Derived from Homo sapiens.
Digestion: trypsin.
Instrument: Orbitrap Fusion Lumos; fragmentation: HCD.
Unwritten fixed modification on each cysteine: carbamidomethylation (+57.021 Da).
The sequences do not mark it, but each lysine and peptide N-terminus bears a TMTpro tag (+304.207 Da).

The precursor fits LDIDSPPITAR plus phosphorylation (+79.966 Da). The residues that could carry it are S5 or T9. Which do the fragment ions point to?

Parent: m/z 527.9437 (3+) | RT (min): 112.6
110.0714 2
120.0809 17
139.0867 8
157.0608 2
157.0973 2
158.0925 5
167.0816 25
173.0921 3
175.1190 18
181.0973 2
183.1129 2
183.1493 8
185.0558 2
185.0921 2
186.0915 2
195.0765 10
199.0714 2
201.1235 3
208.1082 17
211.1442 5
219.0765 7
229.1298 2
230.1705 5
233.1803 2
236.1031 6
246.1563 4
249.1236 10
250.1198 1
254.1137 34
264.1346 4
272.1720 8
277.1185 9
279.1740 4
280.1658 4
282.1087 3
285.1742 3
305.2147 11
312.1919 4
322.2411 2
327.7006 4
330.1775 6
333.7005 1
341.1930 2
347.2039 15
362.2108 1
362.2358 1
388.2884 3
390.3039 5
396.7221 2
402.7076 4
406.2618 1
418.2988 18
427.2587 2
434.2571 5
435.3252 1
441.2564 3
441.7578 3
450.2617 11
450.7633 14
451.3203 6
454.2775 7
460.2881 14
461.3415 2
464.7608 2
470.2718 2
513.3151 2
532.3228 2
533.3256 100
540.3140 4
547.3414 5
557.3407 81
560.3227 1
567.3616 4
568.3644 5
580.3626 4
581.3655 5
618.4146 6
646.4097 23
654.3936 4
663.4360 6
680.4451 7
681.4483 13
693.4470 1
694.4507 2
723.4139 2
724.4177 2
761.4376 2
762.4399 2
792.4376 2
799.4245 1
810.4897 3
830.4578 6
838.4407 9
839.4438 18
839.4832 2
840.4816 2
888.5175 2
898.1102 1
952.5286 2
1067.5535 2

The residue carrying it is S5: LDIDS[+79.9663]PPITAR. The evidence from y3 at 347.2039, y4 at 460.2881 and y5 at 557.3407 fits S5 and not T9.

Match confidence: very strong
Ion assignments: 175.12: y1 +R; 246.16: y2 +A; 347.20: y3 +T; 460.29: y4 +I; 557.34: y5 +P; 279.17: y5(2+); 654.39: y6 +P; 327.70: y6(2+); 418.30: b1 +L; 533.33: b2 +D; 646.41: b3 +I; 761.44: b4 +D; 158.09: y1-17; 229.13: y2-17; 330.18: y3-17; 540.31: y5-17; 723.41: y7-98; 362.21: y7-98(2+); 838.44: y8-98; 830.46: b5-98; 390.30: a1; 618.41: a3; 173.09: int(TA); 183.15: int(PI-28); 211.14: int(PI); 312.19: int(PIT); 305.21: cleaved tag